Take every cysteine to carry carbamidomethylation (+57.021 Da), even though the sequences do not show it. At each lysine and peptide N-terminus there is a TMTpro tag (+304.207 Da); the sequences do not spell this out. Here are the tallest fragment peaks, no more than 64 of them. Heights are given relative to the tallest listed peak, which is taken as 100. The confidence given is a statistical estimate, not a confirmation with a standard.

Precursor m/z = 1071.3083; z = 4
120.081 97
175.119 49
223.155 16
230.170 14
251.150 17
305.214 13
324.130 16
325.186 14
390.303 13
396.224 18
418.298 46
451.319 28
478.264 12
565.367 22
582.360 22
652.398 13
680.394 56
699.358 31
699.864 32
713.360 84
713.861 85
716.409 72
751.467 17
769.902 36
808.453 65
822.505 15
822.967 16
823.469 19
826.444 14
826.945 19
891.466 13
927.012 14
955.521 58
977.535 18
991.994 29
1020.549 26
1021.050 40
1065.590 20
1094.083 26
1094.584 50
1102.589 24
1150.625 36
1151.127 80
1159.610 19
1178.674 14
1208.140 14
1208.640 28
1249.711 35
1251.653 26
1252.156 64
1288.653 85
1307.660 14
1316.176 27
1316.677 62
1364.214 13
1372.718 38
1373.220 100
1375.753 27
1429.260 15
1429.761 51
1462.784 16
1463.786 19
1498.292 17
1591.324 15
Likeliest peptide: LFDQFFGEHLLESDLFSTATSLSPFYLRPPSFLR, probability 0.99
Modified residues: only the fixed ones; Elemental formula: C197[13C]7H298N44[15N]2O55; Error: -1.6 ppm; Share of listed intensity explained: 75%; Bonds covered: 17 of 33; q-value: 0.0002; From protein: Alpha-crystallin B chain (Cryab, P23927); Neutral mass: 4281.204 Da; Residues the ladder does not order: E12-S13, S17-R28, P29-L33
Assigned peaks: 120.081 is F immonium, 175.119 is y1+, 223.155 is int(HL-CO), 251.150 is int(HL), 305.214 is intact tag, 324.130 is int(GEH), 390.303 is a1+, 418.298 is b1+, 565.367 is b2+, 652.398 is a3+, 680.394 is b3+, 713.360 is b9++, 713.861 is b9++ iso1, 716.409 is y6+, 769.902 is b10++, 808.453 is b4+, 826.444 is b11++, 826.945 is b11++ iso1, 955.521 is b5+, 991.994 is b14++, 1020.549 is y18++, 1021.050 is y18++ iso1, 1094.083 is y19++, 1094.584 is y19++ iso1, 1102.589 is b6+, 1150.625 is y20++, 1151.127 is y20++ iso1, 1159.610 is b7+, 1208.140 is y21++, 1208.640 is y21++ iso1, 1288.653 is b8+, 1307.660 is y23-NH3++, 1316.176 is y23++, 1316.677 is y23++ iso1, 1364.214 is y24-NH3++, 1372.718 is y24++, 1373.220 is y24++ iso1, 1375.753 is y11-NH3+, 1429.260 is y25++, 1462.784 is y12-NH3+, 1463.786 is y12-NH3+ iso1

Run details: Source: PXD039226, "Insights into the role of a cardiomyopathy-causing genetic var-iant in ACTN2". Sampled organism(s): Mus musculus. Protease: trypsin. The experiment used Q Exactive HF as its mass spectrometer.